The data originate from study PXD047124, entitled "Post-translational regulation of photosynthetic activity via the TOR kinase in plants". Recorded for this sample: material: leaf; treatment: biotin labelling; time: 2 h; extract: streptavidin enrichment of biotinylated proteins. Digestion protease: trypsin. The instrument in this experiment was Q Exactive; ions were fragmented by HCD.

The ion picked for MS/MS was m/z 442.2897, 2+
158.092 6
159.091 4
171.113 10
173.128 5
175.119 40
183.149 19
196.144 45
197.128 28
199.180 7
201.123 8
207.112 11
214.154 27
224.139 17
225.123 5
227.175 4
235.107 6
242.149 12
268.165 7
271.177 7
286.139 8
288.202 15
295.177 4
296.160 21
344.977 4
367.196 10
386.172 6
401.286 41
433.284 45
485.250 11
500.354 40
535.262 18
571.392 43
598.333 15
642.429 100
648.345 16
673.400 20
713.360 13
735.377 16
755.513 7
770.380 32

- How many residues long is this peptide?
  It has 8 residues.

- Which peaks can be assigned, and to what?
  175.119: y1, 288.202: y2, 401.286: y3, 500.354: y4, 571.392: y5, 642.429: y6, 755.513: y7, 242.149: b2, 158.092: y1-NH3, 271.177: y2-NH3, 224.139: b2-H2O, 225.123: b2-NH3, 295.177: b3-H2O, 296.160: b3-NH3, 367.196: b4-NH3, 214.154: a2, 433.284: p-H2O²⁺, 199.180: LL-CO internal, 227.175: LL internal

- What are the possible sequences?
  QLAAVLLR
Confidence: 99%
Likely co-fragmented peptide: LGDLFYR, 2+, precursor 442.24. Ions: 171.113: b2, 286.139: b3, 485.250: y3, 598.333: y4, 713.360: y5, 770.380: y6